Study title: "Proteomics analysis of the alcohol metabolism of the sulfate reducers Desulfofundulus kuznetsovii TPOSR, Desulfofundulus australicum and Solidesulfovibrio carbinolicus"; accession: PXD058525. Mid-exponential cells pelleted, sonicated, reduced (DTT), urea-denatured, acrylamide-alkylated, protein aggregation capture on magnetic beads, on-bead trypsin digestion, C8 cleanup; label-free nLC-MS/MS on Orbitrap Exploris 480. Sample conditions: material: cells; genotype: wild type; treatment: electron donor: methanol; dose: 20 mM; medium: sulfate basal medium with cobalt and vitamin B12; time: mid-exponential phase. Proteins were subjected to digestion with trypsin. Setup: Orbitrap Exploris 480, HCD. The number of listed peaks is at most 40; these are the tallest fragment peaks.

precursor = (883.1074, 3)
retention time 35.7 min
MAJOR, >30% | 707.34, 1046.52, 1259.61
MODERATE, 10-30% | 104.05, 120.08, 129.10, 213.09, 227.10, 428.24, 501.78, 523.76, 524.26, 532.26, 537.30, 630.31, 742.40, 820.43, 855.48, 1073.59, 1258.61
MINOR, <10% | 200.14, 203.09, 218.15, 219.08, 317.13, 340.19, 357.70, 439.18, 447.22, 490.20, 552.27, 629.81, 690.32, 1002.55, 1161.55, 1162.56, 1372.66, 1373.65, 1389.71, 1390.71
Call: SMAKNPIIFAMANPDPEIPYNDAK - 0.99
Modifications: none; Precursor mass error: +6.9 ppm; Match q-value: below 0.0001; Protein: Malate dehydrogenase (C3Y92_04735, A0A4P6HIF0); Location: 274-297; Neutral mass: 2646.300 Da
Peaks accounted for: {"218.15": "y2", "447.22": "y4", "707.34": "y6", "820.43": "y7", "1046.52": "y9", "523.76": "y9^2+", "1161.55": "y10", "1258.61": "y11", "629.81": "y11^2+", "219.08": "b2", "532.26": "b5", "742.40": "b7", "855.48": "b8", "428.24": "b8^2+", "1002.55": "b9", "501.78": "b9^2+", "1073.59": "b10", "537.30": "b10^2+", "1389.71": "b13", "129.10": "y1-18", "200.14": "y2-18", "690.32": "y6-17", "203.09": "internal MA", "213.09": "internal PD", "227.10": "internal PE", "317.13": "internal MAN", "340.19": "internal PEI", "439.18": "internal PDPE", "490.20": "internal PYND", "552.27": "internal PDPEI", "104.05": "M immonium", "120.08": "F immonium", "524.26": "y9^2+ iso1", "1162.56": "y10 iso1", "1259.61": "y11 iso1", "1390.71": "b13 iso1"}